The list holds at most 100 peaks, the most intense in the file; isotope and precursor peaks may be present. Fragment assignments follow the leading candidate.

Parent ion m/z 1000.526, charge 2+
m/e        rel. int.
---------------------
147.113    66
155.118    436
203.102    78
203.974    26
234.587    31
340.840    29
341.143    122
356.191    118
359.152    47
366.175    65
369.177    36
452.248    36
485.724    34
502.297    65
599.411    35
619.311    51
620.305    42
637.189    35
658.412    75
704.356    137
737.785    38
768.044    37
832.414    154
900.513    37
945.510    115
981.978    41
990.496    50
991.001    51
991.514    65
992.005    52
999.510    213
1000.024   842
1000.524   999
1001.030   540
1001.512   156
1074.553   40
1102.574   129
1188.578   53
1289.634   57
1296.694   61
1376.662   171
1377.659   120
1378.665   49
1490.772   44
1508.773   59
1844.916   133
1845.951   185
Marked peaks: 147.113 is y1, 502.297 is y4, 704.356 is y6, 832.414 is y7, 945.510 is y8, 1074.553 is y9, 1188.578 is y10, 1289.634 is y11, 1376.662 is y12, 1844.916 is y16, 1296.694 is b11, 991.514 is parent-H2O^2, 356.191 is int INQ, 1377.659 is y12+i, 1378.665 is y12+2i
Suggested sequence: [Acetyl]-IINQISTNEIQSDQNLK
Probability: 0.90
Close rivals: n/a
Molecular formula: C84H142N24O32; Calculated mass: 1999.0222 Da; Explained intensity: 23%; Bonds covered: 10 of 16; Source protein: Angiopoietin-related protein 2 (ANGPTL2, Q9UKU9); Taxon: Homo sapiens

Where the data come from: The biological source of the sample is Homo sapiens. Protease for the digest: trypsin. Note that fragmentation was by HCD.